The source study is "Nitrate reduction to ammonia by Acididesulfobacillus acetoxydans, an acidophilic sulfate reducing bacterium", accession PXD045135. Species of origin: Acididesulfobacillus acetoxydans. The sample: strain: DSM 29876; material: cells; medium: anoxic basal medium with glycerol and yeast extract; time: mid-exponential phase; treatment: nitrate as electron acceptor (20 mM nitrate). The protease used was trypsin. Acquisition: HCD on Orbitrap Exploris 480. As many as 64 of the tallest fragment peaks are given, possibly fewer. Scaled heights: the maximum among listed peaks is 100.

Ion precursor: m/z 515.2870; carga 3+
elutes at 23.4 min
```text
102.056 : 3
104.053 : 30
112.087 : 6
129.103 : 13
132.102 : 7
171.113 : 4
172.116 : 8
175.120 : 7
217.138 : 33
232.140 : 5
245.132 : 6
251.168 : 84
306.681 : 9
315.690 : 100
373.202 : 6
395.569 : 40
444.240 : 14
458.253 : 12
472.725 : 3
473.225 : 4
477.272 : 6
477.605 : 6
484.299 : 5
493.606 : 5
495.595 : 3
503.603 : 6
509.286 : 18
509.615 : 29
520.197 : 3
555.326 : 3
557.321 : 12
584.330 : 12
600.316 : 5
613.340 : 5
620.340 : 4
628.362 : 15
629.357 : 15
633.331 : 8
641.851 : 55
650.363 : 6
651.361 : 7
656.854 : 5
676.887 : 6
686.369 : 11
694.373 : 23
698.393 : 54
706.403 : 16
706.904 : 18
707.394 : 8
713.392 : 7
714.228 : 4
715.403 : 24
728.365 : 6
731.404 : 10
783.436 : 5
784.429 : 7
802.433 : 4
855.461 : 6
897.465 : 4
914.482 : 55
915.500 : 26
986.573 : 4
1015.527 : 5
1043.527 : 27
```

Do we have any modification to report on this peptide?
No, nothing to report.

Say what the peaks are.
102.056 imm. E, 104.053 imm. M, 112.087 imm. R-NH3, 171.113 int(LG), 175.120 y(1), 217.138 a(2), 232.140 y(2), 245.132 b(2), 251.168 y(4)++, 306.681 y(5)-H2O++, 315.690 y(5)++, 373.202 y(6)++, 395.569 y(10)+++, 458.253 y(8)++, 484.299 y(4)-NH3, 509.286 prec-H2O+++, 509.615 prec-NH3+++, 584.330 y(10)-NH3++, 613.340 y(5)-NH3, 641.851 y(11)-NH3++, 650.363 y(11)++, 656.854 b(11)++, 686.369 b(6), 698.393 y(12)-NH3++, 706.904 y(12)++, 728.365 y(6)-NH3, 897.465 b(8)-NH3, 914.482 b(8), 915.500 y(8), 1015.527 a(9), 1043.527 b(9)

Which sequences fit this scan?
MLDRLGLDELRGR
Probability correct: 99%
Another precursor seems to contribute: RVGMIAAIERGEKI, charge 3, m/z 514.97; its peaks: 132.102 y(1), 444.240 b(4), 557.321 b(5), 628.362 b(6), 731.404 y(6)